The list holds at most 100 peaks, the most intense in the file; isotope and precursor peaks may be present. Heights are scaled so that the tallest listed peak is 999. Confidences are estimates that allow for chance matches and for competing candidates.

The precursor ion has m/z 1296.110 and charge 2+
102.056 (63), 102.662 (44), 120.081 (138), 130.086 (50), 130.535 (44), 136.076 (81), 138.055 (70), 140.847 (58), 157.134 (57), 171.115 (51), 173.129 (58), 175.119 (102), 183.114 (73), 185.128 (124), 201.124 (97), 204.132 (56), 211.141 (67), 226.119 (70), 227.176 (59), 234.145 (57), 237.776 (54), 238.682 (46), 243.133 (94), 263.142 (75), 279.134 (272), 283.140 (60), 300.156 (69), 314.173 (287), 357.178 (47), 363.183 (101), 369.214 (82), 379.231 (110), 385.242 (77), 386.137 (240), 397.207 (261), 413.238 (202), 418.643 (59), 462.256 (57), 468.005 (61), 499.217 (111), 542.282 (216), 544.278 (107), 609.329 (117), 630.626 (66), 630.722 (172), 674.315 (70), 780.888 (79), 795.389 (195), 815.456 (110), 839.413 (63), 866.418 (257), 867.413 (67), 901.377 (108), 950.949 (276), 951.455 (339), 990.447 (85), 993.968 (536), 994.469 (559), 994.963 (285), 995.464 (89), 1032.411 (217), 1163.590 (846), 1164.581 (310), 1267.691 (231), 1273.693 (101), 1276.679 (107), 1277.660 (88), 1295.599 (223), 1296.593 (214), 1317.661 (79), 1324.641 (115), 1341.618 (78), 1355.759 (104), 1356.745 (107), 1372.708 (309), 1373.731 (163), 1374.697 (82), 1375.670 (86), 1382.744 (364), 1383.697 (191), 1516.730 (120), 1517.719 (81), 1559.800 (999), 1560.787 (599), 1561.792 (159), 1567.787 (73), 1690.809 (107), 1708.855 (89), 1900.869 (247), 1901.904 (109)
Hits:
#1 IAEVEN[+0.9840]DEMPADLPSLAADFVESK (0.99)
Molecular formula: C112H175N25O43S
Matched intensity: 35%
Bonds covered: 14 of 23
Residues the ladder does not order: I1-A2, N6-E8, P10-D12, P14-L16, A18-D19, S23-K24
Annotation:
234.145 → y2
363.183 → y3
462.256 → y4
609.329 → y5
795.389 → y7
866.418 → y8
1163.590 → y11
1276.679 → y12
1559.800 → y15
1690.809 → y16
185.128 → b2
314.173 → b3
413.238 → b4
542.282 → b5
901.377 → b8
1032.411 → b9
130.086 → y1-NH3
1374.697 → y13-NH3
157.134 → a2
385.242 → a4
300.156 → int. AEV
369.214 → int. PSLA
397.207 → int. PADL
102.056 → imm(E)
120.081 → imm(F)
867.413 → y8 isotope

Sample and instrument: The sample originates from Homo sapiens. Recorded for this sample: material: formalin-fixed paraffin-embedded tumor tissue; clinical group: diffuse large B-cell lymphoma; mixed: patient tumor and super-SILAC cell line standard; extract: tryptic peptides, strong anion exchange fractionation. MS/MS fragmentation: HCD.